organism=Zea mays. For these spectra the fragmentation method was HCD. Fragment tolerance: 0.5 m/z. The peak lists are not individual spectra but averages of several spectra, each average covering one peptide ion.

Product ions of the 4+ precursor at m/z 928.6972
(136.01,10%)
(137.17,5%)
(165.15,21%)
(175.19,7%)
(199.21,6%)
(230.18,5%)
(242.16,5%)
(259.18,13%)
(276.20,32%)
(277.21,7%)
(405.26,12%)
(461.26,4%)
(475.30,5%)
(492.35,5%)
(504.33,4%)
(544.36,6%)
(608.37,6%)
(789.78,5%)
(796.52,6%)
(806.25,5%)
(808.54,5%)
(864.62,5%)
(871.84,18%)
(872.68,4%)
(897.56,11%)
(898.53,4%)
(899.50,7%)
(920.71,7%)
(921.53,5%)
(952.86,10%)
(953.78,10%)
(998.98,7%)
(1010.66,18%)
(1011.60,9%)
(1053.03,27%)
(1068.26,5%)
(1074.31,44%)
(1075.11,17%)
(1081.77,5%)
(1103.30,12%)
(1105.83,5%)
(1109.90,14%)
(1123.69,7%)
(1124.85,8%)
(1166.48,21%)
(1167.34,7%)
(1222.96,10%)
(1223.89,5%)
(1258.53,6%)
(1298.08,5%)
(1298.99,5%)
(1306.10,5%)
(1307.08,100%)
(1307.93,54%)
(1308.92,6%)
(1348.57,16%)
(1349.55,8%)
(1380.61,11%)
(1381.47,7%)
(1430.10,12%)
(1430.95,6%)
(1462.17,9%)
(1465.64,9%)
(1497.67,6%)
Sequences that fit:
1) FQESPEAYM[Oxidation]PAIIAQ[Deamidated]DRDQLMHLLTYETVER | 55%
2) FQESPEAYM[Oxidation]PAIIAQDRDQ[Deamidated]LMHLLTYETVER | 45%
Localization is not certain.
Organism: Zea mays
Fragment ions (best match): y22++ = 1307.08, y27+++ or y17++ = 1074.31, b2+ = 276.20, y19++ = 1166.48, y22+++ = 871.84, y8+ = 1010.66, y18++ = 1109.90, b2-NH3+ = 259.18, b3+ = 405.26, y28+++ = 1103.30, y7+ = 897.56, b12+ or y23++ = 1380.61, y15++ = 952.86, y8+ 13C = 1011.60, y24++ = 1462.17, y1+ = 175.19, y9+ = 1123.69, y6+ = 796.52, b4-NH3+ = 475.30, b4+ = 492.35, y7+ 13C = 898.53, y4+ = 504.33